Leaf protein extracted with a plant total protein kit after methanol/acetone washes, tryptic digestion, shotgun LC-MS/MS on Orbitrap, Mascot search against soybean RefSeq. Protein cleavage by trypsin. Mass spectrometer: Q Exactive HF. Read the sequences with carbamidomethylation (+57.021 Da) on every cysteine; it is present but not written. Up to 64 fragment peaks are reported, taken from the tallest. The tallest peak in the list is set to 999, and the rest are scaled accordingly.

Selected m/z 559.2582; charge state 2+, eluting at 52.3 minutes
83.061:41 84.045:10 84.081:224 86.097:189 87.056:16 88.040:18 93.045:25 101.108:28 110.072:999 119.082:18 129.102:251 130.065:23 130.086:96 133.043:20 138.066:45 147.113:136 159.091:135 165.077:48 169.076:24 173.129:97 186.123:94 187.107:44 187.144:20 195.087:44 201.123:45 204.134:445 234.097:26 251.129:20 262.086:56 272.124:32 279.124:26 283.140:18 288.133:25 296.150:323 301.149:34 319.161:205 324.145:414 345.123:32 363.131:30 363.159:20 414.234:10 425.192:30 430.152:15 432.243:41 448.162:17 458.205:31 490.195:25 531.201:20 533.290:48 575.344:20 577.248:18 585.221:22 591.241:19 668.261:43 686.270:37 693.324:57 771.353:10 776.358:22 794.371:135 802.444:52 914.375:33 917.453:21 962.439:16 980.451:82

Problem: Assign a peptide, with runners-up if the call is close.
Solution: HWTCTIDGK 0.99

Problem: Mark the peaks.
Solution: 84.081 [imm(K-NH3)], 86.097 [imm(L/I)], 88.040 [imm(D)], 101.108 [imm(K)], 110.072 [imm(H)], 129.102 [y1-H2O], 130.086 [y1-NH3], 133.043 [imm(C(cam))], 147.113 [y1], 159.091 [imm(W)], 186.123 [y2-H2O], 187.107 [y2-NH3], 204.134 [y2], 262.086 [internal-TC], 288.133 [internal-WT], 296.150 [a2], 301.149 [y3-H2O], 319.161 [y3], 324.145 [b2], 345.123 [internal-TCT-H2O], 363.131 [internal-TCT], 414.234 [y4-H2O], 425.192 [b3], 430.152 [internal-WTC-H2O], 432.243 [y4], 448.162 [internal-WTC], 490.195 [internal-CTID], 533.290 [y5], 585.221 [b4], 668.261 [b5-H2O], 686.270 [b5], 693.324 [y6], 776.358 [y7-H2O], 794.371 [y7], 914.375 [b7], 962.439 [y8-H2O], 980.451 [y8]

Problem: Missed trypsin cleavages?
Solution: No.